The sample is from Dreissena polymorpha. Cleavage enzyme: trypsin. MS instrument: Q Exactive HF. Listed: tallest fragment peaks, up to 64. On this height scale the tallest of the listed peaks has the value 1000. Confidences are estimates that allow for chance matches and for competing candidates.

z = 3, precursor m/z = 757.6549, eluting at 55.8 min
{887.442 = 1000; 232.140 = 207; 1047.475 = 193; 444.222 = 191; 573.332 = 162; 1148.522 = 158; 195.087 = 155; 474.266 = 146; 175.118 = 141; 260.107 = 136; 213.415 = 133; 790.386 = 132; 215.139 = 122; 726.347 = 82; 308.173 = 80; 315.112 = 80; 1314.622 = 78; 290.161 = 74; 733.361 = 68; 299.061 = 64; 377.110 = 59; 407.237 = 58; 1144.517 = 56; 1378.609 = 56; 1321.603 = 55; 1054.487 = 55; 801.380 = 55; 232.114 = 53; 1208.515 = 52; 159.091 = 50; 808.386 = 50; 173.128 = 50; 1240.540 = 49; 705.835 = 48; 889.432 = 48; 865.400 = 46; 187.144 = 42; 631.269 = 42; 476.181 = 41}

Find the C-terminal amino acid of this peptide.
Arginine (R).

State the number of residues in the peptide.
The peptide has 20 residues.

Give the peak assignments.
y1+ +R 175.12
y2+ +G 232.14
y4+ +IE 474.27
y5+ +V 573.33
y6+ +C(cam) 733.36
y7+ +G 790.39
y8+ +P 887.44
y8++ 444.22
y9+ +C(cam) 1047.48
y10+ +T 1148.52
y12+ +TE 1378.61
b2+ +VC(cam) 260.11
b4+ +TD 476.18
a2+ 232.11
int. C(cam)PG 315.11
int. C(cam)TD 377.11

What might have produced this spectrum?
VC(cam)TDLSGC(cam)TETC(cam)PGC(cam)VIEGR 99%

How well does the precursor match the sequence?
The theoretical value, m/z 757.6551, yields a relative error of -0.3 ppm.

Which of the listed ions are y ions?
y1, y2, y4, y5, y6, y7, y8, y9, y10 and y12.